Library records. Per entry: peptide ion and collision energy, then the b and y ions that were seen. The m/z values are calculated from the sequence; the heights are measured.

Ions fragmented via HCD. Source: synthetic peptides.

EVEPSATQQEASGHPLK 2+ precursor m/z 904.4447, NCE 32
147.113 10 y1
229.118 26 b2
260.197 5 y2
357.250 64 y3
358.161 8 b3
494.309 9 y4
551.330 15 y5
598.307 9 y11++
613.283 11 b6
633.826 6 y12++
638.362 25 y6
677.341 9 y13++
709.399 23 y7
714.330 4 b7
725.868 100 y14++
790.389 6 y15++
838.442 30 y8
966.500 29 y9
970.448 2 b9
1195.607 47 y11
1266.644 21 y12
1353.676 21 y13
1450.729 58 y14
1451.640 4 b14
1579.771 7 y15

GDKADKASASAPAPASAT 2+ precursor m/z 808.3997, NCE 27
120.066 2 y1
173.056 1 b2
191.103 2 y2
278.135 5 y3
301.151 1 b3
349.172 2 y4
372.188 5 b4
446.225 100 y5
466.228 1 b10++
487.215 8 b5
501.746 3 b11++
517.262 5 y6
550.273 6 b12++
585.791 17 b13++
614.314 38 y7
615.310 12 b6
634.318 10 b14++
669.836 22 b15++
685.352 10 y8
686.347 10 b7
713.352 20 b16++
722.376 4 y16++
748.871 24 b17++
772.384 3 y9
773.379 7 b8
843.421 1 y10
844.416 11 b9
930.453 2 y11
931.448 10 b10
1001.490 1 y12
1002.485 43 b11
1099.538 4 b12
1129.585 2 y13
1170.575 70 b13
1244.612 2 y14
1315.649 2 y15
1338.665 4 b15
1425.697 1 b16

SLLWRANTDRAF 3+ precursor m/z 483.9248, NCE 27
166.086 2 y1
201.123 11 b2
237.123 1 y2
305.153 1 y5++
314.207 1 b3
328.698 1 b5++
393.224 2 y3
475.744 4 y8++
500.287 1 b4
508.251 1 y4
529.275 1 b9++
568.783 43 y9++
607.325 1 b10++
625.325 100 y10++
642.844 1 b11++
656.388 1 b5
681.867 2 y11++
723.342 1 y6
727.425 1 b6
794.379 1 y7

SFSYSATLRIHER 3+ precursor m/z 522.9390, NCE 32
175.119 5 y1
235.108 8 b2
304.162 1 y2
322.140 1 b3
355.706 1 y5++
412.248 1 y6++
441.220 1 y3
462.772 1 y7++
498.291 3 y8++
541.807 14 y9++
554.305 1 y4
623.339 18 y10++
666.855 100 y11++
740.389 3 y12++

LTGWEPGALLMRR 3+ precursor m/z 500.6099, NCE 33
175.119 8 y1
215.139 11 b2
380.237 1 y6++
408.747 2 y7++
457.274 72 y8++
462.261 1 y3
521.795 16 y9++
614.835 14 y10++
643.345 100 y11++
688.429 1 y5
693.869 55 y12++
759.466 1 y6
816.487 1 y7
913.540 7 y8
1042.583 1 y9

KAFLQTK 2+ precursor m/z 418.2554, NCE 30
147.113 51 y1
200.139 11 b2
248.160 28 y2
354.208 4 y6++
376.219 22 y3
460.292 5 b4
489.303 23 y4
636.372 56 y5
689.398 11 b6
707.409 100 y6

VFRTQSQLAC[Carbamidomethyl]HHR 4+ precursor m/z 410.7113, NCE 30
156.593 1 y2++
175.119 36 y1
225.122 12 y3++
247.144 1 b2
305.137 15 y4++
312.178 33 y2
316.679 1 b5++
340.656 25 y5++
360.195 1 b6++
397.198 20 y6++
403.245 3 b3
449.237 36 y3
461.227 2 y7++
465.234 20 y11+++
504.293 1 b4
504.743 10 y8++
514.257 100 y12+++
609.267 58 y4
619.296 4 y10++
632.352 6 b5
680.305 60 y5
719.383 3 b6
733.359 1 b12++
793.389 23 y6
847.442 3 b7

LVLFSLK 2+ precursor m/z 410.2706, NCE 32
147.113 22 y1
213.160 29 b2
260.197 15 y2
347.229 23 y3
494.297 21 y4
607.381 100 y5
706.450 17 y6

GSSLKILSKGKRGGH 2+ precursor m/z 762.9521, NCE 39
232.093 14 b3
345.177 9 b4
426.221 12 y4
473.272 12 b5
586.356 34 b6
590.867 13 y11++
611.337 34 y6
739.432 20 y7
826.464 82 y8
939.548 100 y9
1052.632 86 y10
1180.727 26 y11

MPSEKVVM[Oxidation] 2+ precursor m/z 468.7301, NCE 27
166.053 10 y1
229.101 5 b2
265.122 4 y2
316.133 1 b3
354.683 1 y6++
364.190 1 y3
386.207 1 b7++
403.210 100 y7++
445.175 1 b4
492.285 3 y4
573.270 1 b5
621.328 4 y5
672.339 3 b6
708.360 27 y6
771.407 4 b7
805.412 49 y7

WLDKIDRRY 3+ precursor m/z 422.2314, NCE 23
182.081 2 y1
247.645 15 y3++
300.171 5 b2
305.159 1 y4++
338.182 1 y2
361.701 1 y5++
415.198 2 b3
425.748 17 y6++
483.262 85 y7++
494.283 3 y3
539.804 100 y8++
543.293 1 b4
771.404 4 b6

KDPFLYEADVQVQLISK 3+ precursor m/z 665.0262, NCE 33
147.113 39 y1
234.145 69 y2
244.129 26 b2
341.182 4 b3
347.229 36 y3
447.224 7 b7++
460.313 33 y4
488.250 16 b4
540.256 11 b9++
588.372 48 y5
601.334 93 b5
687.440 100 y6
764.398 51 b6
815.499 72 y7
893.440 43 b7
914.567 21 y8
964.477 6 b8
1029.594 21 y9
1079.504 83 b9
1100.631 21 y10
1178.573 17 b10
1229.674 6 y11
1306.631 7 b11